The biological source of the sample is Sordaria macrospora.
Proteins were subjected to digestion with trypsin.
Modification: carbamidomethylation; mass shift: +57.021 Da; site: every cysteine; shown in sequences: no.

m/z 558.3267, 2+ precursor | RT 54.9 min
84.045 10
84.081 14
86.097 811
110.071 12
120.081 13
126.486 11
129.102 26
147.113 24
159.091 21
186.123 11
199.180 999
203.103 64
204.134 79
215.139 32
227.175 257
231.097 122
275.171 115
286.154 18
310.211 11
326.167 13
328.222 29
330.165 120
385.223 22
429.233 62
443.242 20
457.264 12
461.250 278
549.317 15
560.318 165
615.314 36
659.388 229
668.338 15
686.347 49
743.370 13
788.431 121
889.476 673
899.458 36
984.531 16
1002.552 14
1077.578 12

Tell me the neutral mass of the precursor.
Evaluating 2 × (m/z − 1.00728) gives 1114.639 Da.

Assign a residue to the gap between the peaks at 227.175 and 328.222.
Gap: 101.047 | Match: threonine (T) | Residue mass: 101.048

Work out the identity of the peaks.
y1 147.113
y2 204.134
y3 275.171
y4 461.250
y5 560.318
y6 659.388
y7 788.431
y8 889.476
y9 1002.552
b2 227.175
b3 328.222
b4 457.264
y1-H2O 129.102
y2-H2O 186.123
y4-H2O 443.242
b3-H2O 310.211
a2 199.180
precursor-H2O++ 549.317
int(TE-CO) 203.103
int(IT) 215.139
int(TE) 231.097
int(VW) 286.154
int(TEV) 330.165
int(VVW) 385.223
int(TEVV) 429.233
E-H2O immonium 84.045
K-NH3 immonium 84.081
L/I immonium 86.097
W immonium 159.091

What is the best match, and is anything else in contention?
  LITEVVWAGK (99%)

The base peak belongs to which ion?
m/z 199.180 is identified as a2, representing the first 2 residues (LI), charge 1+, minus CO.

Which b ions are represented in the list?
b2, b3 and b4.

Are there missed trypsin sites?
No missed sites.